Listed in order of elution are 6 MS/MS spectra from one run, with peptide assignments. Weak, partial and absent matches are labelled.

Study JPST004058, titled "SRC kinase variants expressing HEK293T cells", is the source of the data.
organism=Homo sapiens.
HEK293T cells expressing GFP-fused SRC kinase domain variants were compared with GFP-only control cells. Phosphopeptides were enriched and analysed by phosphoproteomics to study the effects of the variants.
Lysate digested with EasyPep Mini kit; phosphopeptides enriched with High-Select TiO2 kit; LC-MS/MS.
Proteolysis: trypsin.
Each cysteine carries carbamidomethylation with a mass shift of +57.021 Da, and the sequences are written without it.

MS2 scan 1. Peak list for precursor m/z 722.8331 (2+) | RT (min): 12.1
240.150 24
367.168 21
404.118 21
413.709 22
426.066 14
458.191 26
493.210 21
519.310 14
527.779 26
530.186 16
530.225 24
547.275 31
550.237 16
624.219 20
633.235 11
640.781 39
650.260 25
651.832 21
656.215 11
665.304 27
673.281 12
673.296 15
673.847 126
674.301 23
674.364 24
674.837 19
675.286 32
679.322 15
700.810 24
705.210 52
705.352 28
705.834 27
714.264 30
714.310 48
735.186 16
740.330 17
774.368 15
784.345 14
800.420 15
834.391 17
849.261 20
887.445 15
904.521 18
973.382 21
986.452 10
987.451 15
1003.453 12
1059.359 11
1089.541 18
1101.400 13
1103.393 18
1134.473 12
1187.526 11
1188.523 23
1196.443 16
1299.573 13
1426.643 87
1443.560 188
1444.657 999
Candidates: {"KETTSGTS(+79.97)TEPVK": "50%", "KETTSGTST(+79.97)EPVK": "45%"}
Same sequence; the site is what is uncertain.
Protein: Cyclin-dependent kinase 12 (CDK12, Q9NYV4)
Residues: 1068-1080
Organism: Homo sapiens
Observed mass: 1443.652 Da
Fragment assignments for the leading candidate:
493.210  y9++
547.275  b5
640.781  b12-H2O++
650.260  y12-NH3++
673.847  precursor-H3PO4++
705.352  b7
714.310  precursor-NH3++
740.330  y6
774.368  b8-H3PO4
800.420  y8-H3PO4
887.445  y9-H3PO4
973.382  b9
1089.541  y11-H3PO4
1187.526  y11
1444.657  precursor

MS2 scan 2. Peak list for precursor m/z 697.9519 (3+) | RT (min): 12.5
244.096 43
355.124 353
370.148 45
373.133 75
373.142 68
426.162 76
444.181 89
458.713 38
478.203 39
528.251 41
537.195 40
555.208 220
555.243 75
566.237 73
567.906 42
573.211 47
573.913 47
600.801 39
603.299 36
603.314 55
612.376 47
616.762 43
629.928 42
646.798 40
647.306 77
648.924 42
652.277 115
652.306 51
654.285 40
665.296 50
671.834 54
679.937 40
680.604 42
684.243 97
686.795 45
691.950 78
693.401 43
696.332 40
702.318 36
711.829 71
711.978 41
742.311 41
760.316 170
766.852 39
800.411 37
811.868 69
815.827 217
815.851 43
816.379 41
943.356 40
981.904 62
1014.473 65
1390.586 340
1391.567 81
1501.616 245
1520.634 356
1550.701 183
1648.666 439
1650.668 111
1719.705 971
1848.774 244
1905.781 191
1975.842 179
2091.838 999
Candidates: {"EGGEAEESATDTTSET(+79.97)NKR": "30%", "EGGEAEESATDTTS(+79.97)ETNKR": "30%", "EGGEAEESATDT(+79.97)TSETNKR": "20%", "EGGEAEESATDTT(+79.97)SETNKR": "10%"}
Same sequence; the site is what is uncertain.
Protein: Phosphoprotein associated with glycosphingolipid-enriched microdomains 1 (PAG1, Q9NWQ8)
Residues: 275-293
Organism: Homo sapiens
Observed mass: 2090.834 Da
Fragment assignments for the leading candidate:
244.096  b3
355.124  b4-H2O
373.133  b4
426.162  b5-H2O
444.181  b5
555.208  b6-H2O
566.237  y9++
573.211  b6
603.299  y11-H3PO4++
616.762  y10++
646.798  y12-H3PO4++
652.277  y11++
665.296  precursor-H3PO4+++
684.243  b7-H2O
686.795  y12-H2O++
691.950  precursor-H2O+++
760.316  y13++
815.827  y14-H2O++
943.356  b10-H2O
981.904  y18++
1390.586  y12
1501.616  y13-H2O
1550.701  y14-H3PO4
1648.666  y14
1719.705  y15
1848.774  y16
1905.781  y17
2091.838  precursor

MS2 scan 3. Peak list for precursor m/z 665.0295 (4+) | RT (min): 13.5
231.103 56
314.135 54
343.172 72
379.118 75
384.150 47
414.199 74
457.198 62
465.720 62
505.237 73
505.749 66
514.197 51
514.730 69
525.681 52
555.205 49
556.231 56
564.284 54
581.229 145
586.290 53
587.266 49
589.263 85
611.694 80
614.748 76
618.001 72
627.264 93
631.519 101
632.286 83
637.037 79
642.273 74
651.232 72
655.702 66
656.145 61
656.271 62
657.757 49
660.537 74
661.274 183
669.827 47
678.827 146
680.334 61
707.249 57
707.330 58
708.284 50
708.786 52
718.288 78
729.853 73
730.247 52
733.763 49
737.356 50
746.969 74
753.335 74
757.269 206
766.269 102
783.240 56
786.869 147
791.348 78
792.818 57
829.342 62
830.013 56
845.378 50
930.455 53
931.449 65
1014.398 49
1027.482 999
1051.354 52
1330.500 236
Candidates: {"GNTESKT(+79.97)DGDDTETVPSEQSHASGK": "30%", "GNTES(+79.97)KTDGDDTETVPSEQSHASGK": "30%", "GNT(+79.97)ESKTDGDDTETVPSEQSHASGK": "25%"}
Same sequence; the site is what is uncertain.
Protein: Ribosome quality control complex subunit TCF25 (TCF25, Q9BQ70)
Residues: 100-124
Organism: Homo sapiens
Observed mass: 2656.089 Da
Fragment assignments for the leading candidate:
314.135  PSE internal
384.150  b4-H2O
457.198  y9-NH3++
465.720  y9++
505.237  y10-H2O++
586.290  y6
651.232  b12++
669.827  y13-H2O++
678.827  y13++
707.249  b13-NH3++
757.269  b14-H2O++
766.269  b14++
786.869  y15++
829.342  y23+++
1027.482  y10

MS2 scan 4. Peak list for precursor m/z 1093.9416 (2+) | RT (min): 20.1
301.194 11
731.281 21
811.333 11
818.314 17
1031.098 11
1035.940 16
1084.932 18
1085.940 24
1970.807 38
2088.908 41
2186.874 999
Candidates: {"SEGEGEAASADDGSLNTS(+79.97)GAGPK": "35%", "SEGEGEAASADDGSLNT(+79.97)SGAGPK": "20%"}
Same sequence; the site is what is uncertain.
Observed mass: 2185.869 Da
Fragment assignments for the leading candidate:
731.281  b8
811.333  y8
818.314  b9
1084.932  precursor-H2O++
1970.807  y21
2186.874  precursor

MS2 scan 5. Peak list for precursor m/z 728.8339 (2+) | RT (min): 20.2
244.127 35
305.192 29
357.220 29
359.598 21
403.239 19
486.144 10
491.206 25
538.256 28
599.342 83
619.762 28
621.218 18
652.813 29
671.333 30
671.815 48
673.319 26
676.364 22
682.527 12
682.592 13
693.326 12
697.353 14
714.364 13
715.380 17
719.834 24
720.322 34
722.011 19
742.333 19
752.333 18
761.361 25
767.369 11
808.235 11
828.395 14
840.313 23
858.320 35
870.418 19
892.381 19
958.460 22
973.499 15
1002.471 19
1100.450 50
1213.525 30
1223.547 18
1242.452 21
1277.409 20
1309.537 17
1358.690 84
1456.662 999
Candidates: {"DKIELDSSS(+79.97)PASK": "35%", "DKIELDSS(+79.97)SPASK": "20%", "DKIELDS(+79.97)SSPASK": "20%", "DKIELDSSSPAS(+79.97)K": "15%"}
Same sequence; the site is what is uncertain.
Protein: Cyclin-dependent kinase 2-interacting protein (CINP, Q9BW66)
Residues: 62-74
Organism: Homo sapiens
Observed mass: 1455.653 Da
Fragment assignments for the leading candidate:
244.127  b2
357.220  b3
599.342  b5
714.364  b6
719.834  precursor-H2O++
720.322  precursor-NH3++
840.313  y8-H2O
858.320  y8
870.418  b8-H2O
1002.471  y10-H3PO4
1100.450  y10
1213.525  y11

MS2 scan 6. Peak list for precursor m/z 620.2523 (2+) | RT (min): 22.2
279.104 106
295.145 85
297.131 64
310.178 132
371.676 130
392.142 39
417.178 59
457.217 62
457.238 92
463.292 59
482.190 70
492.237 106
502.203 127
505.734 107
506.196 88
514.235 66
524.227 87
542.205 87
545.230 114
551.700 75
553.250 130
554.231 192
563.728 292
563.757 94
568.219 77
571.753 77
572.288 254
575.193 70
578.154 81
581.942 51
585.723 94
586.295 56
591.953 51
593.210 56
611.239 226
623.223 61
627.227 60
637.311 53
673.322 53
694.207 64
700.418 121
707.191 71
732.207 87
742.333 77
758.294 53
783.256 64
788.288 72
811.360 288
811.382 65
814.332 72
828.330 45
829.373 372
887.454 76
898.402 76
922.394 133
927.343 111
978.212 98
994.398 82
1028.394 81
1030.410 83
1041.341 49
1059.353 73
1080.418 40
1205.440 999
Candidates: {"NPTSS(+79.97)SEFYK": "70%", "NPTS(+79.97)SSEFYK": "20%", "NPTSSS(+79.97)EFYK": "5%"}
Same sequence; the site is what is uncertain.
Protein: Angiomotin (AMOT, Q4VCS5)
Residues: 210-219
Organism: Homo sapiens
Observed mass: 1238.490 Da
Fragment assignments for the leading candidate:
295.145  b3-H2O
310.178  y2
371.676  y6-H3PO4++
457.238  y3
506.196  y8-NH3++
514.235  y9-H3PO4++
554.231  y9-H2O++
586.295  y4
611.239  precursor-H2O++
673.322  y5
742.333  y6-H3PO4
783.256  b7
829.373  y7-H3PO4
927.343  y7
1028.394  y8